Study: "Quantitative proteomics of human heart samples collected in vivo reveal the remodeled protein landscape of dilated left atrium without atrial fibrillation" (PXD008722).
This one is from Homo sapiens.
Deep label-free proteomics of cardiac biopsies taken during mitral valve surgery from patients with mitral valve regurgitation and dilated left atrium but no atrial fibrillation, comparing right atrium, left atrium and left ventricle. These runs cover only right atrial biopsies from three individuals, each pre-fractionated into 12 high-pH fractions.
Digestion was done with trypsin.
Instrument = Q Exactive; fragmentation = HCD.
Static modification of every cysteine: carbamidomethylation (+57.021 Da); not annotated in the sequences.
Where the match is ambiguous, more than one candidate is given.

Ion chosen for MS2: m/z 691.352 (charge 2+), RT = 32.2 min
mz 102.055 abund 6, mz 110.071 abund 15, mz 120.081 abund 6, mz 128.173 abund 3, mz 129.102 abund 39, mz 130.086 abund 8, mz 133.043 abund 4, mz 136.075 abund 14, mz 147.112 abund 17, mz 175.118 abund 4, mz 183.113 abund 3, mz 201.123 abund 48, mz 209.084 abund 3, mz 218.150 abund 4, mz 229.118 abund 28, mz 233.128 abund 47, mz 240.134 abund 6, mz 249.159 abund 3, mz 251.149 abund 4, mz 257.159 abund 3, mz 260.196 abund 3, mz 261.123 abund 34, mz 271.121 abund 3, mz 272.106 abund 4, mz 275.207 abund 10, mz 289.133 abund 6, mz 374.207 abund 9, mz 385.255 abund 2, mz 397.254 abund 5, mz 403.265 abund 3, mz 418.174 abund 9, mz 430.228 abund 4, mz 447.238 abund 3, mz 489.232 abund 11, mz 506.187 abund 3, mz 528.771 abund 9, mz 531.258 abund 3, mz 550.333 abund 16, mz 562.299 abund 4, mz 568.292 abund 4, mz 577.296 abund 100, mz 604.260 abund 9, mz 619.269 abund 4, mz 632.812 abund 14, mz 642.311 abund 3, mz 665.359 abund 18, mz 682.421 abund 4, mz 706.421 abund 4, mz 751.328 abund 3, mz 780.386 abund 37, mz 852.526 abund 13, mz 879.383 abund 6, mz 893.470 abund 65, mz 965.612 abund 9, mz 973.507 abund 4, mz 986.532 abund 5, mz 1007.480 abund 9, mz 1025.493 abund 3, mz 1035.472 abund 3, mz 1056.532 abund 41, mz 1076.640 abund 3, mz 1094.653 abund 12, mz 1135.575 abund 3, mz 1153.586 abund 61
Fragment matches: {"y1+ +K": 147.112, "y2+ +K": 275.207, "y3+ +Q": 403.265, "y4+ +F": 550.333, "y5+ +D": 665.359, "y6+ +D": 780.386, "y7+ +L": 893.470, "y7++": 447.238, "y8+ +Y": 1056.532, "y8++": 528.771, "y9+ +P": 1153.586, "y9++": 577.296, "b2+ +VQ[Deamidated]": 229.118, "b4+ +PY": 489.232, "y1-H2O+": 129.102, "y1-NH3+": 130.086, "y3-H2O+": 385.255, "y9-H2O+": 1135.575, "y9-H2O++": 568.292, "y10-H2O++": 632.812, "a2+": 201.123, "internal PY-CO": 233.128, "internal QK": 257.159, "internal PY": 261.123, "internal PYL": 374.207, "internal DDFQ": 506.187, "internal PYLDD": 604.260, "internal PYLDDF": 751.328, "imm(F)": 120.081, "imm(Y)": 136.075}
ID: VQ[Deamidated]PYLDDFQKK (high, 98%)
Modified residues: deamidation on Q2 | Share of listed intensity explained: 79% | Organism: Homo sapiens